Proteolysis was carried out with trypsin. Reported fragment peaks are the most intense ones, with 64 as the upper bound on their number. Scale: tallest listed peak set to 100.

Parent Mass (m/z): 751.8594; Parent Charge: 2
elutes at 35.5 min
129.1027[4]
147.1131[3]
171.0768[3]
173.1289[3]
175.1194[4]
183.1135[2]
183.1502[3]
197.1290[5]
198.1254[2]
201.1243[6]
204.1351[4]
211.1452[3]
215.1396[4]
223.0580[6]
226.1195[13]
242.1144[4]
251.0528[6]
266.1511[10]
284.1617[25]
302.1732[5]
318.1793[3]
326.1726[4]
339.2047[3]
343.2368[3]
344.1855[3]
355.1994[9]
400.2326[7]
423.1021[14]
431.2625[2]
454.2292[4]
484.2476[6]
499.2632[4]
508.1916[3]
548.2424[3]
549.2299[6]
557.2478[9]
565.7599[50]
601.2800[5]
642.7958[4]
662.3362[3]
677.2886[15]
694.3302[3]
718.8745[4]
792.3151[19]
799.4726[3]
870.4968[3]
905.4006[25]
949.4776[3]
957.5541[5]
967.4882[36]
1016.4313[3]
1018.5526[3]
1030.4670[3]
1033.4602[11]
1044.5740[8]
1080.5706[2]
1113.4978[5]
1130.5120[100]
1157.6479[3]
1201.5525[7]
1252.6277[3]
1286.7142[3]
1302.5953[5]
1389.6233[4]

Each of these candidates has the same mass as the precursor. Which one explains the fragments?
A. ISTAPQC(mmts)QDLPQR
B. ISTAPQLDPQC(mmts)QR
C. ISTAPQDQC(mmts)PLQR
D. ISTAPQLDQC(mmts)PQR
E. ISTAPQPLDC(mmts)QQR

(D)

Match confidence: 0.99
Identified fragments: 1130.5120 y9, 565.7599 y9++, 284.1617 b3-H2O, 905.4006 y7, 792.3151 y6, 677.2886 y5, 226.1195 int. PQ, 1033.4602 y8, 355.1994 b4-H2O, 557.2478 y9-NH3++, 1201.5525 y10, 400.2326 y3, 201.1243 b2, 549.2299 y4, 1302.5953 y11, 601.2800 y10++, 302.1732 b3, 175.1194 y1, 454.2292 int. PQLD, 642.7958 y11-H2O++, 1389.6233 y12, 339.2047 int. PQL, 173.1289 a2, 1016.4313 y8-NH3, 183.1135 b2-H2O, 198.1254 int. PQ-CO